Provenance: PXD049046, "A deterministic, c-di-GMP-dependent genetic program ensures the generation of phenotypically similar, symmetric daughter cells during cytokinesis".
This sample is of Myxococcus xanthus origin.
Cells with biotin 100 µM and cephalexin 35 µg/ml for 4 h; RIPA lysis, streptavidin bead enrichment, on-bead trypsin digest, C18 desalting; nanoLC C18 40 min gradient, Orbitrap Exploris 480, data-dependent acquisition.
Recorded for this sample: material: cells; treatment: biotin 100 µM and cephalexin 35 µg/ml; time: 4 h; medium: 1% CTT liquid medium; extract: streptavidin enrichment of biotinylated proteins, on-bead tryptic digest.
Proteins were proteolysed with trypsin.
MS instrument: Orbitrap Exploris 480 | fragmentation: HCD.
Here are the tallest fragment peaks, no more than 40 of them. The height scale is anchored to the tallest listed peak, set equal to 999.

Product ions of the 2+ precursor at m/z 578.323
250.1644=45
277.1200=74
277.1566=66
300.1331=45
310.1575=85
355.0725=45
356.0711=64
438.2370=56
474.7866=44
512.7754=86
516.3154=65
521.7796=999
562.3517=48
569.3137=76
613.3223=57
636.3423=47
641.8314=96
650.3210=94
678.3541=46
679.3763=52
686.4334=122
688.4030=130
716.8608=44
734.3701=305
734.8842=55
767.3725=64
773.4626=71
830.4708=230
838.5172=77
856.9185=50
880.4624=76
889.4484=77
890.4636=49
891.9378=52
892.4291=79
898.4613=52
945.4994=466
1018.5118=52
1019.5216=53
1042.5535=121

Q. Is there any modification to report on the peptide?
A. The answer is no.

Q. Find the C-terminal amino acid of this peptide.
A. Arginine (R)

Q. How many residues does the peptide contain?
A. The peptide is 11 residues long.

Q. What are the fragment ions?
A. {"y4": 516.3154, "y8": 830.4708, "y9": 945.4994, "y10": 1042.5535, "y10²⁺": 521.7796, "y10-H2O²⁺": 512.7754, "prec-H2O²⁺": 569.3137}

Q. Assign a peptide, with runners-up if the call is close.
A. LPDGSGLELVR
Estimated confidence: almost certain

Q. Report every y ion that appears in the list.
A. y4, y8, y9 and y10.

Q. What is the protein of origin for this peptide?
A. Two-component system response regulator (BHS09_31260, A0AAE6G506), residues 61 to 71 (other genes whose proteins hold it: 1).

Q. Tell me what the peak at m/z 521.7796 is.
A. The m/z 521.7796 peak is y10²⁺, meaning the last 10 residues (PDGSGLELVR), charge 2+.

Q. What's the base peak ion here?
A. The peak at m/z 521.7796 is the ion y10²⁺, which here means the last 10 residues (PDGSGLELVR), charge 2+.